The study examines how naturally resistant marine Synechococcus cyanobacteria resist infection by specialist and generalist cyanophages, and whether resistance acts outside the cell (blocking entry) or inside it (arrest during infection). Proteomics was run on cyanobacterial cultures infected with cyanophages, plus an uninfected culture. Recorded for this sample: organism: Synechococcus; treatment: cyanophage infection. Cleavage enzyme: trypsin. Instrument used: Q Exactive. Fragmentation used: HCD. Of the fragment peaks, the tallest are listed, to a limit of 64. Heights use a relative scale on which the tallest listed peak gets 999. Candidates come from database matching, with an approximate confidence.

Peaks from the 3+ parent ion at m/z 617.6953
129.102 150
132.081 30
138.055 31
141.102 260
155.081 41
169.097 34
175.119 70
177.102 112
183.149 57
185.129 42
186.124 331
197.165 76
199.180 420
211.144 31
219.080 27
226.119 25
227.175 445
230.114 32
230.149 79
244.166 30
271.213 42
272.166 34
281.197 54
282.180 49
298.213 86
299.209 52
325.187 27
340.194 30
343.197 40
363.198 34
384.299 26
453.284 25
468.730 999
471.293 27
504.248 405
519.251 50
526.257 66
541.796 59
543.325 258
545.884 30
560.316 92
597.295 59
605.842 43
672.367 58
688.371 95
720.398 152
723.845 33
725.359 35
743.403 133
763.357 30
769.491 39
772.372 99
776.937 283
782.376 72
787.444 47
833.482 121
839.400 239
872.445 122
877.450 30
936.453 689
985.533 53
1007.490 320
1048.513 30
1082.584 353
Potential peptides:
#1 K[Carbamidomethyl]LIGATKPLEAEPGTIR | 60%
#2 [Carbamidomethyl]-KLIGATKPLEAEPGTIR | 30%
Observed mass: 1850.064 Da
Matched peaks (first sequence):
141.10  b2-H2O++
175.12  y1
186.12  y3-H2O++
230.11  internal GAT
271.21  a2
272.17  y5++
281.20  b2-H2O
282.18  b2-NH3
299.21  b2
343.20  internal IGAT
363.20  y7-H2O++
384.30  a3
541.80  y10++
543.33  y5
605.84  y11++
672.37  y6
720.40  y14++
743.40  y7
769.49  b7
776.94  y15++
833.48  y16++
872.45  y8
985.53  y9
1082.58  y10